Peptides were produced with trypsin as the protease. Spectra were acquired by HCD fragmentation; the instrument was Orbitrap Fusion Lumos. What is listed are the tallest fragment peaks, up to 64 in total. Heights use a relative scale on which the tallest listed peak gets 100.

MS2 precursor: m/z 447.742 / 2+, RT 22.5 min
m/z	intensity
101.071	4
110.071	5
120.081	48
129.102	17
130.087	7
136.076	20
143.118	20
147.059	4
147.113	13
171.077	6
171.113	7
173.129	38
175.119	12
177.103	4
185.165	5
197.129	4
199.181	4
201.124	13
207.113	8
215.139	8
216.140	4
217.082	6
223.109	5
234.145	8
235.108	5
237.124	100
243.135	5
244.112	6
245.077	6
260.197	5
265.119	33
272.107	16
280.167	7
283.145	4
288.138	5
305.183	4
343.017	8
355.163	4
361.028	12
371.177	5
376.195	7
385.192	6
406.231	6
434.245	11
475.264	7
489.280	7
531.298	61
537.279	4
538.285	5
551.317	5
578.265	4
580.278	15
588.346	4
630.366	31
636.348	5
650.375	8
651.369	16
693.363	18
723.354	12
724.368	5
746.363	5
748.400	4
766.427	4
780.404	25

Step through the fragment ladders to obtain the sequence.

Converting the precursor at m/z 447.742 (2+) to neutral mass gives 893.469 Da.

The y ions, taken from the C-terminus, build up from water plus a proton (19.018):
y1 147.113: +128.095 = K
y2 260.197: +113.084 = L/I
y? 434.245: +174.048 = perhaps S + S
y? 531.298: +97.053 = P
y? 630.366: +99.068 = V
From the last y ion to the intact peptide (MH+): 264.11 = maybe T + Y; order not shown

So far the sequence reads <264.11>VP<174.048>LK, with masses in place of the unread parts. Each L may be isoleucine.

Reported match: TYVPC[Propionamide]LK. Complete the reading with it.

Gap 264.11 -> TY (264.111)
Gap 174.048 -> C[Propionamide] (174.046)
The whole peptide comes to 893.468 Da, against 893.469 measured.

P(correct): 0.90
Ions assigned: [(147.113, "y1"), (260.197, "y2"), (434.245, "y3"), (531.298, "y4"), (630.366, "y5"), (265.119, "b2"), (129.102, "y1-H2O"), (130.087, "y1-NH3"), (237.124, "a2"), (371.177, "int. VPC[Propionamide]"), (385.192, "int. PC[Propionamide]L"), (136.076, "Y immonium")]